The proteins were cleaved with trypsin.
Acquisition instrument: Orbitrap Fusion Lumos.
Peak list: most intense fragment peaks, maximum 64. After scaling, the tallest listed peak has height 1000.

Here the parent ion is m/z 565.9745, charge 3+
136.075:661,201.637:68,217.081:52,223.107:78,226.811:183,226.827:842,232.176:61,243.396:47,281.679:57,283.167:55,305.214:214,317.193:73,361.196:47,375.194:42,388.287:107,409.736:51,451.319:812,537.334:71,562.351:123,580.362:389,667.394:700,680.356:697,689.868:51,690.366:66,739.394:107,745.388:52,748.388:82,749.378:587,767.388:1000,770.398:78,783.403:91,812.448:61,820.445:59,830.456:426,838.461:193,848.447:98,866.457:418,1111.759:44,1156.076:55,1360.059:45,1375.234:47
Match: (+304.21)-PYDSVYSEK(+304.21)
Posterior probability: 0.99
Other candidates: nothing close
Calculated mass: 1694.9012 Da
Precursor error: +0.2 ppm
Precursor neutral mass: 1694.902 Da
Residues whose order the peaks leave open: P1-D3
Ion assignments: {"451.32": "y1", "580.36": "y2", "667.39": "y3", "830.46": "y4", "680.36": "b3", "767.39": "b4", "866.46": "b5", "562.35": "y2-H2O", "281.68": "y2-H2O++", "812.45": "y4-H2O", "749.38": "b4-H2O", "848.45": "b5-H2O", "537.33": "a2", "739.39": "a4", "838.46": "a5", "217.08": "internal SE", "136.08": "imm(Y)", "305.21": "whole tag"}